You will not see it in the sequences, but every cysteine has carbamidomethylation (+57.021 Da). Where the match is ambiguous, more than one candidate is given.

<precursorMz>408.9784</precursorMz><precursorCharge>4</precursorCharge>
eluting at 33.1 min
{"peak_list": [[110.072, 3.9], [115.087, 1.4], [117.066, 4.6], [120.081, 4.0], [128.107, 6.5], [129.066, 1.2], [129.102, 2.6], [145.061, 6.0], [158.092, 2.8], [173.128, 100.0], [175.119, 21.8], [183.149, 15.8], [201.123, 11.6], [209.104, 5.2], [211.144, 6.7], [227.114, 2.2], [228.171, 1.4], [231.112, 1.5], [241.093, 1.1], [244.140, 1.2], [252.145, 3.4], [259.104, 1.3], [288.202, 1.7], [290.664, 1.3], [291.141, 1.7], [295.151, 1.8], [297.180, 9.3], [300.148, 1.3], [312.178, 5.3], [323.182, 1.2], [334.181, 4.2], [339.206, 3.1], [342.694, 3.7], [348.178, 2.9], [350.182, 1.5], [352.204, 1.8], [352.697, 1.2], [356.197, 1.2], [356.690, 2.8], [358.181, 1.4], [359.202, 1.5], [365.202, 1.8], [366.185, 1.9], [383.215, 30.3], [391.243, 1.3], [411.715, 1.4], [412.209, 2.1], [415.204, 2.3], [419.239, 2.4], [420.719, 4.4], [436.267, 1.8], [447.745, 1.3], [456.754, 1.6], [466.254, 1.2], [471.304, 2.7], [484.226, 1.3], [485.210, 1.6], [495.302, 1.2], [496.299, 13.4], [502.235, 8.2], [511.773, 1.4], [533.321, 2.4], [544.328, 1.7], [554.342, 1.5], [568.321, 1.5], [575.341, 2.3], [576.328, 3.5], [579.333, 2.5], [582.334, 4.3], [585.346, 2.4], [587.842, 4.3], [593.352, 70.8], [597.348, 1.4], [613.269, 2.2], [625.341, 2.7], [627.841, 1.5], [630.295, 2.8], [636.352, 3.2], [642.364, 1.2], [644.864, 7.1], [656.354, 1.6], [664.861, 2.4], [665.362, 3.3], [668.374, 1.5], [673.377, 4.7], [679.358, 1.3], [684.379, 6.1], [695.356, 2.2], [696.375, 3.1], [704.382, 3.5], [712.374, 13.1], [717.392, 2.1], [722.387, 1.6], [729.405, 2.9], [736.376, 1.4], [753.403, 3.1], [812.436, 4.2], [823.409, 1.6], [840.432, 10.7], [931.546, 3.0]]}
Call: SLSGNSRPLQPLAHR
Confidence in the match: very strong, 99%
Modified residues: none | Formula: C69H117N25O21 | Explained intensity: 69% | Cleavages seen: 11 of 14 | Taxon: Homo sapiens | Order not fixed by the main ion series: S1-L2, P8-Q10
Fragment ions: 173.128: a2, 593.352: y5, 383.215: y3, 175.119: y1, 183.149: int PL-CO, 496.299: y4, 201.123: b2, 297.180: y5++, 644.864: y11++, 211.144: int PL, 145.061: int SG, 312.178: y2, 209.104: int AH, 673.377: y12++, 117.066: int SG-CO, 587.842: y10++, 110.072: Imm-H, 576.328: y5-NH3, 704.382: y6-NH3, 665.362: y12-NH3++ 13C, 636.352: y11-NH3++, 931.546: y8, 158.092: y1-NH3, 579.333: y10-NH3++, 664.861: y12-NH3++, 419.239: int PLAH, 415.204: int GNSR, 366.185: y3-NH3, 365.202: y3-H2O, 295.151: y2-NH3, 544.328: y9++, 358.181: int NSR, 511.773: b10-H2O++, 447.745: b9-H2O++, 259.104: int SGN, 352.697: y6-NH3++, 495.302: int RPLQ, 244.140: int SR, 241.093: int SGN-H2O

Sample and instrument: This one is from Homo sapiens. Fragmentation by HCD.